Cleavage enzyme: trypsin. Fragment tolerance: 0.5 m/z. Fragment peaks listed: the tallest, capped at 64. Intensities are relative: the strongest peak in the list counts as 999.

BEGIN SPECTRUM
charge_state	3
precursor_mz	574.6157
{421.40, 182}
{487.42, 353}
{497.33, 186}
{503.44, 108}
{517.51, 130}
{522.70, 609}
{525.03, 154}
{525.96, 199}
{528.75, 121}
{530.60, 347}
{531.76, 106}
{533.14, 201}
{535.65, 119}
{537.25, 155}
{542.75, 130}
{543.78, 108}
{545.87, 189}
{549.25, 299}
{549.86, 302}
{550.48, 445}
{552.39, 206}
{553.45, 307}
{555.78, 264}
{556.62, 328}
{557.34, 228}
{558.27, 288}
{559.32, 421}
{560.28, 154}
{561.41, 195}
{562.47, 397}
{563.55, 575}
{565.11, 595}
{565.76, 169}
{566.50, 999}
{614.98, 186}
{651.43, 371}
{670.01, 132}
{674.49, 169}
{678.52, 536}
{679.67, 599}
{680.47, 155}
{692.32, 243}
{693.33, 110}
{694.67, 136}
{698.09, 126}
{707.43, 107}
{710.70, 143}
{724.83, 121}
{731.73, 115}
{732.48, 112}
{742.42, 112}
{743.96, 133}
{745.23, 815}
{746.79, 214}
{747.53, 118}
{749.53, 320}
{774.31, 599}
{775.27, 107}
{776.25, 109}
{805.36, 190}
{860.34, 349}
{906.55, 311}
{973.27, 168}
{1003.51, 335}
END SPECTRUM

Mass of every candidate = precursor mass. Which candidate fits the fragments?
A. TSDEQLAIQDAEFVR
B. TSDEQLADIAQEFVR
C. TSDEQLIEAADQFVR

B
Looking at matched b and y ions, we get 6 for A, 10 for B and 5 for C.

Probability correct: 99%
Explained peaks: y3+ 421.40; y4+ 550.48; y5+ 678.52; y6+ 749.53; y9++ 525.03; b5+ 561.41; b6+ 674.49; b7+ 745.23; b8+ 860.34; b9++ 487.42; b10++ 522.70; b12++ 651.43; b13++ 724.83; b14++ 774.31